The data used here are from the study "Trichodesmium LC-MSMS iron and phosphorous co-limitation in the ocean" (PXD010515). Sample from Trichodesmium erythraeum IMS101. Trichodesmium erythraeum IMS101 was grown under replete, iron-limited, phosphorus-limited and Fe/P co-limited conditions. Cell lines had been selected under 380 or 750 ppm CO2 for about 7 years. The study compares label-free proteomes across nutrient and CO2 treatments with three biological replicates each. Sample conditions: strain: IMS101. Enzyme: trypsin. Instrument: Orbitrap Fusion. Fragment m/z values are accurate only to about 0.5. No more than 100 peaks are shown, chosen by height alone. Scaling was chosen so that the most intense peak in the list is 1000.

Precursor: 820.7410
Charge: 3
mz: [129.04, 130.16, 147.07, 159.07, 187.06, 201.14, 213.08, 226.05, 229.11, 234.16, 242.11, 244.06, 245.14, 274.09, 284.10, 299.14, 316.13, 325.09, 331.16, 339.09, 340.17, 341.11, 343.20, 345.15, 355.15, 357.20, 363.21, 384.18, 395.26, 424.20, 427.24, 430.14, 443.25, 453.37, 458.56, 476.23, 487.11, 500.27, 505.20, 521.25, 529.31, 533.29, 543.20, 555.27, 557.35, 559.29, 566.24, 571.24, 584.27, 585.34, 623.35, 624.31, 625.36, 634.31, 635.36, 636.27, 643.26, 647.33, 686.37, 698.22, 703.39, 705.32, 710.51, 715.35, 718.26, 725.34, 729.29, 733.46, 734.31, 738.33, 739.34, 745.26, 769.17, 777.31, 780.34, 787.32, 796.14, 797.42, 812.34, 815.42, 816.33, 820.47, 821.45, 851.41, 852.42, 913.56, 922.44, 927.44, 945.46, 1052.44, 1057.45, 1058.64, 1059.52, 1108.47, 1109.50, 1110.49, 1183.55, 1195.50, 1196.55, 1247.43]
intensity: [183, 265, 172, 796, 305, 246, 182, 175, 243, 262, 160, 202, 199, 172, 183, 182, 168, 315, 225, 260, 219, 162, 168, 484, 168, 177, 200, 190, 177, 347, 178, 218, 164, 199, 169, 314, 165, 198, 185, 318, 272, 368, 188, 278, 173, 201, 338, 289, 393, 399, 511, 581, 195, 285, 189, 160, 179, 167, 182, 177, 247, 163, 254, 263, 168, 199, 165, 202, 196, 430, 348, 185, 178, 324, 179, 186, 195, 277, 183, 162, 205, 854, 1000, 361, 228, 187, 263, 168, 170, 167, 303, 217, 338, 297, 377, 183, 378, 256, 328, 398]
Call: DKLAGVFGSFGWSGEAIDFLESK - near certain
Mods: none; Error: +0.1 ppm; Matched intensity: 23%; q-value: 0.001; Taxon: Trichodesmium erythraeum; Observed mass: 2459.201 Da; Order not fixed by the main ion series: D1-K2, A4-V6, F7-W12
Assignments:
mz,ion
159.07,immonium W
623.35,y5
738.33,y6
584.27,b6
1109.50,y21^2
851.41,y7
476.23,y4
1108.47,y10
922.44,y8
234.16,y2
1195.50,y11
852.42,y7 isotope
244.06,b2
363.21,y3
129.04,y1-H2O
357.20,b3
226.05,b2-H2O
147.07,y1
1052.44,y20^2
705.32,b14^2